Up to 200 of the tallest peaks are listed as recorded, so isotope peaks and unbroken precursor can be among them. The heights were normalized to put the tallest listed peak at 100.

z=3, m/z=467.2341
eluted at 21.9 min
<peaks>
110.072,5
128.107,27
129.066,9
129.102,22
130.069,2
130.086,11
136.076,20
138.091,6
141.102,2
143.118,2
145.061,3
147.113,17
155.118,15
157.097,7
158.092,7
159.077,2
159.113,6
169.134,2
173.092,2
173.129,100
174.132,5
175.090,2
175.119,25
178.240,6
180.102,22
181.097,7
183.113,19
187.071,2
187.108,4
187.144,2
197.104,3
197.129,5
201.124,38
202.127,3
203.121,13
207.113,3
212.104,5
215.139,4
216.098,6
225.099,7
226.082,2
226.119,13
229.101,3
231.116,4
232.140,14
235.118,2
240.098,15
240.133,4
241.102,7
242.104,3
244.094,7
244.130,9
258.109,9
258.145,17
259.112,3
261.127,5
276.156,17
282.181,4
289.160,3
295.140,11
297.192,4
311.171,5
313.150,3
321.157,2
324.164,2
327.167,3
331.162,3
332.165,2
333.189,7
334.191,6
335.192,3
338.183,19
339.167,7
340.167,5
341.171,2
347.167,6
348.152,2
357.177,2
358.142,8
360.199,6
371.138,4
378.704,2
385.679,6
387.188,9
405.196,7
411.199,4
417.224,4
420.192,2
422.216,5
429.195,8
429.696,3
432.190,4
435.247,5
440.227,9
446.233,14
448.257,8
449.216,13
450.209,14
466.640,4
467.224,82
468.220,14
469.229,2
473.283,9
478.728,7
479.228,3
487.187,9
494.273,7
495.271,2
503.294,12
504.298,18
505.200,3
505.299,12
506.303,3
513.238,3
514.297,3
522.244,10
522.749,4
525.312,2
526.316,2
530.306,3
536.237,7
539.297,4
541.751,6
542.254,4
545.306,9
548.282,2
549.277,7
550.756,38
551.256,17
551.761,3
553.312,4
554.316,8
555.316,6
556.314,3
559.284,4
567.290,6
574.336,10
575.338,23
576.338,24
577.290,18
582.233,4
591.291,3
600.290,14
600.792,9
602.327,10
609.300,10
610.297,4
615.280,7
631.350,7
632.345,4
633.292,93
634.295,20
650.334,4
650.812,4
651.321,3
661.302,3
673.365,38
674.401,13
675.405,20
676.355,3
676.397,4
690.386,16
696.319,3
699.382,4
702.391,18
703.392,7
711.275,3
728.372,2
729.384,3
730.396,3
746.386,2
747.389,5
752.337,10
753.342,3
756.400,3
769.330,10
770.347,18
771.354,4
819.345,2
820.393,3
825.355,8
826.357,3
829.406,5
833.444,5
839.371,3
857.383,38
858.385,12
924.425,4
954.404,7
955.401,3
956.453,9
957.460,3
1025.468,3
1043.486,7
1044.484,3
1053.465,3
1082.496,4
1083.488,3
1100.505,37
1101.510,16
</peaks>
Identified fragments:
y_1: 147.113
y_2: 276.156
y_3: 405.196
y_4: 536.237
y_5: 633.292
y_6: 770.347
y_6^2: 385.679
y_7: 857.383
y_7^2: 429.195
y_8: 956.453
y_8^2: 478.728
y_9: 1043.486
y_9^2: 522.244
y_10: 1100.505
y_10^2: 550.756
y_11^2: 600.290
y_12^2: 650.812
b_2: 201.124
y_1-18: 129.102
y_1-17: 130.086
y_2-18: 258.145
y_3-18: 387.188
y_5-18: 615.280
y_6-18: 752.337
y_7-18: 839.371
y_7-18^2: 420.192
y_9-18: 1025.468
y_9-18^2: 513.238
y_10-18: 1082.496
y_10-18^2: 541.751
y_11-18^2: 591.291
b_2-18: 183.113
b_3-18: 282.181
a_2: 173.129
internal GS: 145.061
internal VG: 157.097
internal SV-28: 159.113
internal SV: 187.108
internal SH-28: 197.104
internal SH: 225.099
internal VGS-18: 226.119
internal PM: 229.101
internal HP: 235.118
internal VGS: 244.130
internal GSVS: 331.162
internal PME: 358.142
internal SVSH: 411.199
internal PMEE: 487.187
imm(H): 110.072
a_2 isotope: 174.132
b_2 isotope: 202.127
y_7^2 isotope: 429.696
y_8^2 isotope: 479.228
y_9^2 isotope: 522.749
y_10-18^2 isotope: 542.254
y_10^2 isotope: 551.256
y_10^2 2nd isotope: 551.761
y_11^2 isotope: 600.792
y_5 isotope: 634.295
y_6-18 isotope: 753.342
y_6 isotope: 771.354
y_7 isotope: 858.385
y_8 isotope: 957.460
y_9 isotope: 1044.484
y_10 isotope: 1101.510
Top candidate: VTVGSVSHPMEEK (99%)
Mods: none | Chemical formula: C59H98N16O21S | Monoisotopic mass: 1398.6813 Da | Error: -0.6 ppm | Cleavages seen: 12 of 12 | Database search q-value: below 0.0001 | Measured neutral mass: 1398.680 Da
Likely interfering peptide: LM[+15.9949]AELAGGR (2+, m/z 467.25): y_1 175.119, y_2 232.140, b_2 261.127, y_3 289.160, b_3 332.165, y_4 360.199, y_5 473.283, y_6 602.327, y_7 673.365

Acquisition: The sample material stems from Moorella thermoacetica ATCC 39073. Sample details: strain: ATCC 39073. Digestion was done with trypsin. Data were collected with HCD fragmentation on Orbitrap Fusion Lumos.